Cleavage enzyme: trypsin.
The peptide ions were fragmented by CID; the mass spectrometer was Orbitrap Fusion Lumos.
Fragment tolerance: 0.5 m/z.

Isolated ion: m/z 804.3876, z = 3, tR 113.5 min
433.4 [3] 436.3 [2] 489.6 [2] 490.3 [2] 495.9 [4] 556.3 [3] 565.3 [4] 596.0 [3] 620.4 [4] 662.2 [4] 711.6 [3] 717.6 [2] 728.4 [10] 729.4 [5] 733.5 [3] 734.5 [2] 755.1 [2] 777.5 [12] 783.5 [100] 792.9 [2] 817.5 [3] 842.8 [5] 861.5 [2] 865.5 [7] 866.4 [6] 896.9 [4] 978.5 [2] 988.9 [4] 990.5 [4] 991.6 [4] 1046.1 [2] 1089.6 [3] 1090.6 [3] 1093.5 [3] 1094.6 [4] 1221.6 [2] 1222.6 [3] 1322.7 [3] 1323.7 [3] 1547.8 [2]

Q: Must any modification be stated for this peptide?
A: Yes, the peptide is modified: a TMT 6/10/11-plex tag on the N-terminus and oxidation on M1.

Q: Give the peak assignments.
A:
y3	436.3
y4	565.3
y5	728.4
y6	865.5
y6++	433.4
y7	978.5
y8	1093.5
y9	1221.6
y10	1322.7
y11++	711.6
b3	620.4
b4	733.5
b5	861.5
b6	990.5
b7	1089.6
b8++	596.0
b10++	717.6
y5 M+1	729.4
b4 M+1	734.5
y10 M+1	1323.7

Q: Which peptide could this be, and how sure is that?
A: [TMT6plex]-M[Oxidation]QDLQEVTQDLHYENFR (0.99)

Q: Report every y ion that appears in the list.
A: y3, y4, y5, y6, y7, y8, y9, y10 and y11.

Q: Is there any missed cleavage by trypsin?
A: Zero missed sites.

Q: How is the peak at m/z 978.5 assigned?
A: The peak at m/z 978.5 is y7: the last 7 residues (LHYENFR), charge 1+.